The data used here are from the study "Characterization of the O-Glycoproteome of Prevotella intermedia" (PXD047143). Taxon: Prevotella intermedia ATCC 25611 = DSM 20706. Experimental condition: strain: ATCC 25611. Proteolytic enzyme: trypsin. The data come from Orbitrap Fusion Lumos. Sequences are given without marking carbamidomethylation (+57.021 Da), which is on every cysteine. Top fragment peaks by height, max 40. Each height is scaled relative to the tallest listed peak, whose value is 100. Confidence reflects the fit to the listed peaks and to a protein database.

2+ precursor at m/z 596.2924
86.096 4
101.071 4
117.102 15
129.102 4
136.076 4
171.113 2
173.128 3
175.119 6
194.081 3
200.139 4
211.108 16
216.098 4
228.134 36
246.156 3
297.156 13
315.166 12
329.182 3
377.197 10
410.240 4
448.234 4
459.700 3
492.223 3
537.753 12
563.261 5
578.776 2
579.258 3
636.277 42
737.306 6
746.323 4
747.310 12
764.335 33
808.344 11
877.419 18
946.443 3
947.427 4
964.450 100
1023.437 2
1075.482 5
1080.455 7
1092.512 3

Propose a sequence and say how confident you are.
VQSLQGSDMAR, secure, 99%

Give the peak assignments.
y1	175.119
y2	246.156
y3	377.197
y4	492.223
y5	579.258
y6	636.277
y7	764.335
y8	877.419
y9	964.450
y10	1092.512
b2	228.134
b3	315.166
y7-H2O	746.323
y7-NH3	747.310
y9-NH3	947.427
y10-NH3	1075.482
y10-H2O++	537.753
b2-NH3	211.108
b3-H2O	297.156
b4-H2O	410.240
a2	200.139
int(QS)	216.098
int(QSL)	329.182
imm(L/I)	86.096
imm(Q)	101.071